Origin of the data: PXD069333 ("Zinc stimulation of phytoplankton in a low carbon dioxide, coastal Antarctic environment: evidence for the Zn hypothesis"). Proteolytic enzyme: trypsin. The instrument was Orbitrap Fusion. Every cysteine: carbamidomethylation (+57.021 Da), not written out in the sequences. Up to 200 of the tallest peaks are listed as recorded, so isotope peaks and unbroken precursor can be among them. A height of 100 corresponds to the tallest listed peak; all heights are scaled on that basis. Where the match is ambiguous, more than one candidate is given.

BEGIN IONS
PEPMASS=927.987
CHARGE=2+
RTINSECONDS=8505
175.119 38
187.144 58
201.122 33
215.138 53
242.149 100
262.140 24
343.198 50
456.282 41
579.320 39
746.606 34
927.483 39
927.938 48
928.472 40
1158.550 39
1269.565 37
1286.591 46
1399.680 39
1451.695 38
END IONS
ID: TIQLLQSNQYSFAVDK (fairly high, 90%)
Modified residues: none
Calculated monoisotopic mass: 1853.9523 Da
Bonds covered: 7 of 15
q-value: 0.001
Stretches of unproven order: T1-I2, S7-S11, F12-V14, D15-K16
Annotated peaks: 187.144 is a2, 215.138 is b2, 242.149 is IQ internal, 262.140 is y2, 343.198 is b3, 456.282 is b4, 579.320 is y5, 1158.550 is y10, 1269.565 is y11-17, 1286.591 is y11, 1399.680 is y12